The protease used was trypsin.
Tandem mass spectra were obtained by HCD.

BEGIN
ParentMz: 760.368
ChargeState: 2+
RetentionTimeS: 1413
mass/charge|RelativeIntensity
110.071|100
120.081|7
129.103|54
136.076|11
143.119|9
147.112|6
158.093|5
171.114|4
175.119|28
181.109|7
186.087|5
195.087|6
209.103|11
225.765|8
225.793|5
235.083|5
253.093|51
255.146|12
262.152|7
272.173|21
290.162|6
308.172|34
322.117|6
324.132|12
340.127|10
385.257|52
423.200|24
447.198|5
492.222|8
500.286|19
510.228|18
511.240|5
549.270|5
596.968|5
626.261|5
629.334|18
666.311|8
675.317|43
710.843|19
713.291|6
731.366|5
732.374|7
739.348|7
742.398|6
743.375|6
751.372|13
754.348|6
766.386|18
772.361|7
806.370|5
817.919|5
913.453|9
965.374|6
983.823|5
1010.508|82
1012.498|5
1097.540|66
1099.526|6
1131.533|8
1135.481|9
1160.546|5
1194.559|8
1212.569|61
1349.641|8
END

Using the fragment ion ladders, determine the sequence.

The precursor has m/z 760.368 and charge 2+, which gives a neutral mass of 1518.721 Da.

y ions read from the C-terminal end; the starting point is water plus a proton (19.018):
y1 175.119: +156.101 = R
y2 272.173: +97.054 = P
y3 385.257: +113.084 = L/I
y4 500.286: +115.029 = D
y5 629.334: +129.048 = E
y6 766.386: +137.052 = H
y7 913.453: +147.067 = F
y8 1010.508: +97.055 = P
y9 1097.540: +87.032 = S
y10 1212.569: +115.029 = D
y11 1349.641: +137.072 = H
From the last y ion to the intact peptide (MH+): 170.09 = a gap, perhaps A + V, or G + L/I

b-ion ladder, read starting at the N-terminus, from a single proton (1.007):
b2 171.114: +170.107 = a gap, perhaps A + V, or G + L/I
b3 308.172: +137.058 = H
b4 423.200: +115.028 = D
b5 510.228: +87.028 = S
b7 754.348: +244.120 = a gap, perhaps F + P, or L/I + M
b 1135.481: +381.133 = a gap, left open
Mass difference, last b ion to MH+ minus H2O: 366.24 = a gap, left open

These singly charged ions give only part of the sequence: <170.107>HDSPFHEDLPR. Leu and Ile weigh the same, so both are written L.

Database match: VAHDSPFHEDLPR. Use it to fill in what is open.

170.107 Da is VA, whose residues add up to 170.106.
Whole peptide: calculated 1518.722 Da, measured 1518.721.

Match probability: 99%
Identified fragments: 110.07 -> imm H | 120.08 -> imm F | 143.12 -> a2+ | 158.09 -> y1-NH3+ | 171.11 -> b2+ | 175.12 -> y1+ | 181.11 -> int(AH-CO) | 209.10 -> int(AH) | 253.09 -> int(HD) | 255.15 -> y2-NH3+ | 272.17 -> y2+ | 290.16 -> b3-H2O+ | 308.17 -> b3+ | 322.12 -> int(HDS-H2O) | 324.13 -> int(AHD) | 340.13 -> int(HDS) | 385.26 -> y3+ | 423.20 -> b4+ | 492.22 -> b5-H2O+ | 500.29 -> y4+ | 510.23 -> b5+ | 549.27 -> y9++ | 626.26 -> int(PFHED) | 629.33 -> y5+ | 666.31 -> y11-H2O++ | 675.32 -> y11++ | 710.84 -> y12++ | 751.37 -> precursor-H2O++ | 754.35 -> b7+ | 766.39 -> y6+ | 913.45 -> y7+ | 1010.51 -> y8+ | 1097.54 -> y9+ | 1135.48 -> b10+ | 1194.56 -> y10-H2O+ | 1212.57 -> y10+ | 1349.64 -> y11+